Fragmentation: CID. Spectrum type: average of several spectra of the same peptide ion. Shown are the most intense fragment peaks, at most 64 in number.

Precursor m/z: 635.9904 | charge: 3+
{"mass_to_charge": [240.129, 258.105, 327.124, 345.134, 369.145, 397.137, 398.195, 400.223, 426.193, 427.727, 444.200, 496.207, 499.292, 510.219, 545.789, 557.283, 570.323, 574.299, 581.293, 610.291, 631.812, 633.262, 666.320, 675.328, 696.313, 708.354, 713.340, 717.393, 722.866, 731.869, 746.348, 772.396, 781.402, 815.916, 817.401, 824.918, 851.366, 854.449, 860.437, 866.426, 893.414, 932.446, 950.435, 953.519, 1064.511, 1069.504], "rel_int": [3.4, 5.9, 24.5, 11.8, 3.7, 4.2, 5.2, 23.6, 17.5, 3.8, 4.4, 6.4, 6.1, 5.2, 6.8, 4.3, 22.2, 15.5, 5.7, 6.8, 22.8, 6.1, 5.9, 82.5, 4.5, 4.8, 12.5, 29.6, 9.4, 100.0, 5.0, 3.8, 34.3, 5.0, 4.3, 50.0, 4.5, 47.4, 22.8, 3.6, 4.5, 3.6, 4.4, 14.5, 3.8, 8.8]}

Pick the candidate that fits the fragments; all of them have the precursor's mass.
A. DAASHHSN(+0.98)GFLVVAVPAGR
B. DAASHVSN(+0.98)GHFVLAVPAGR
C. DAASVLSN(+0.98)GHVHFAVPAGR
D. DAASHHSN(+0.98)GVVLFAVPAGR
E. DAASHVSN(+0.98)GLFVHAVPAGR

C fits best. Compare the matched b and y ions: 9 for A, 9 for B, 19 for C, 10 for D and 10 for E.

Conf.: 99%
Ion assignments:
731.87,y14++
675.33,y13++
824.92,y16++
854.45,y8
781.40,y15++
717.39,y7
327.12,b4-H2O
400.22,y4
631.81,y12++
860.44,y17++
570.32,y6
426.19,b5-H2O
574.30,y11++
953.52,y9
345.13,b4
722.87,y14-H2O++
545.79,y10++
499.29,y5
258.11,b3
666.32,y13-H2O++
815.92,y16-H2O++
444.20,b5
557.28,b6
397.14,int. SN(+0.98)GH
772.40,y15-H2O++
427.73,y8++